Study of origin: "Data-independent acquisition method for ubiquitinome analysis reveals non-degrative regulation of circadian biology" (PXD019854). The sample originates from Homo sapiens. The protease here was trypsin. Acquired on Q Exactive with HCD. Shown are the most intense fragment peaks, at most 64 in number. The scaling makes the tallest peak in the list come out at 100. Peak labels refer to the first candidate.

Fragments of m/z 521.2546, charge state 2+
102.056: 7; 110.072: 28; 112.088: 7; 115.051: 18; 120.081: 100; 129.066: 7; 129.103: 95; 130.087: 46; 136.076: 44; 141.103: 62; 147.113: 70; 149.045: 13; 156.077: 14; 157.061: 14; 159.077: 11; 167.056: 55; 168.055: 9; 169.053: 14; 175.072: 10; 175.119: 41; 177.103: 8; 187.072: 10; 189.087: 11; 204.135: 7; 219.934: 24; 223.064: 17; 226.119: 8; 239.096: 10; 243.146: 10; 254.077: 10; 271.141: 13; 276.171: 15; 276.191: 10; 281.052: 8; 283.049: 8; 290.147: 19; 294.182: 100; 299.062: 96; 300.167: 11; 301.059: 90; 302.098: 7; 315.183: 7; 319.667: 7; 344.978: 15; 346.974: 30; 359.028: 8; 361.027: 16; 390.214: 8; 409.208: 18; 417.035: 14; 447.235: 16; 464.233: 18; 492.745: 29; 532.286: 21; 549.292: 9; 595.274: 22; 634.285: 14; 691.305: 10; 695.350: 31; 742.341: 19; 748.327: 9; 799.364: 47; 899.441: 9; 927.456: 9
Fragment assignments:
ion	m/z
y1 +K	147.113
y2 +F	294.182
y3 +D	409.208
y5 +GE	595.274
y6 +F	742.341
y7 +G	799.364
b2 +K[GG]G	300.167
b3 +F	447.235
b6 +GED	748.327
y1-18	129.103
y1-17	130.087
y2-18	276.171
internal GED	302.098
E immonium	102.056
F immonium	120.081
Possible identities:
- K[GG]GFGEDFK (0.99)
Error: +1.9 ppm
Bond coverage: 6 of 7
Organism: Homo sapiens
Observed mass: 1040.495 Da
Residues whose order the peaks leave open: G4-E5